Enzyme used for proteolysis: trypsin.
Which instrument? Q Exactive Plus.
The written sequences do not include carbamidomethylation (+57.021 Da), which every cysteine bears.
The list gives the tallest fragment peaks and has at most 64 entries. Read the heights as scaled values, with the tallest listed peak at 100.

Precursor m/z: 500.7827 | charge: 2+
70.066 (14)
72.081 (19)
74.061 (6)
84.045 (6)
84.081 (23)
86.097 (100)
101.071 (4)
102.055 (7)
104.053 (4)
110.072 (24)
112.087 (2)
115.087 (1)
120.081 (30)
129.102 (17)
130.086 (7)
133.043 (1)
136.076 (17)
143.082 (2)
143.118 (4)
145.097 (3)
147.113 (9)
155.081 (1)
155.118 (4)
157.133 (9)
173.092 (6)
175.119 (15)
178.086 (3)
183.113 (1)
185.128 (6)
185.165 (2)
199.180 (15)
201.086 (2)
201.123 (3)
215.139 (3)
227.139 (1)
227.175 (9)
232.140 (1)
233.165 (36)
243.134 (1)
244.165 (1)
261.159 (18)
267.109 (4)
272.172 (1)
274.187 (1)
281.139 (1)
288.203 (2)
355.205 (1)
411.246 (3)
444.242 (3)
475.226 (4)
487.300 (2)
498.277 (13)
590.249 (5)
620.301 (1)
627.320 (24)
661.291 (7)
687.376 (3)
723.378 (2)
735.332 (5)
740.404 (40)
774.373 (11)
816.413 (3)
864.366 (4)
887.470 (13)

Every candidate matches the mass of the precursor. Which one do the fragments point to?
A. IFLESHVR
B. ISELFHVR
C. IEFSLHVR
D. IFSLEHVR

A; IFLESHVR.

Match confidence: 99%
Interpreted peaks:
imm V	72.081
imm E-H2O	84.045
imm L/I	86.097
imm E	102.055
imm H	110.072
imm R-NH3	112.087
imm F	120.081
y1	175.119
internal LE-CO	215.139
a2	233.165
internal LE	243.134
b2	261.159
y2	274.187
y3	411.246
y7^2+	444.242
y4	498.277
y5	627.320
y6-NH3	723.378
y6	740.404
y7	887.470